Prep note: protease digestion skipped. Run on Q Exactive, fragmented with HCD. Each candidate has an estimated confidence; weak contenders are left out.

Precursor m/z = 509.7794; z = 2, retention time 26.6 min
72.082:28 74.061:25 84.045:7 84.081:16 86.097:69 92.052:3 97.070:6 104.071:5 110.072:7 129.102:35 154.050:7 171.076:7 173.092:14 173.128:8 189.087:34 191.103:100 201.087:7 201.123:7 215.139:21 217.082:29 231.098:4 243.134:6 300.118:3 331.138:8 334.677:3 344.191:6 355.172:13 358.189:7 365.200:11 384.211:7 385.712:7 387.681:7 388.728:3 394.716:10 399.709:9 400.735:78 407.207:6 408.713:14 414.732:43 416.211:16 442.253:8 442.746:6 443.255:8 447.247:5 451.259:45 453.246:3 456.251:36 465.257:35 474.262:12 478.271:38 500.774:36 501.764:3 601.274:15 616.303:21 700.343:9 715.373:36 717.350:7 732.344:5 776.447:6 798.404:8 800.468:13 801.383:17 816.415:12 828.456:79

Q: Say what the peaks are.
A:
- y2, 191.103
- b2, 217.082
- b5, 616.303
- b6, 715.373
- b6++, 358.189
- b7, 828.456
- b7++, 414.732
- b8++, 465.257
- y2-H2O, 173.092
- b3-H2O, 355.172
- b8-H2O++, 456.251
- a2, 189.087
- precursor-H2O++, 500.774
- internal LT, 215.139
- imm V, 72.082
- imm T, 74.061
- imm E-H2O, 84.045
- imm K-NH3, 84.081
- imm L/I, 86.097

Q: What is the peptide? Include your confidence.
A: SERKDVLTA
Chance of being right: 95%

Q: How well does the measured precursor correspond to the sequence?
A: Against the calculated m/z of 509.7800, the error is -1.2 ppm.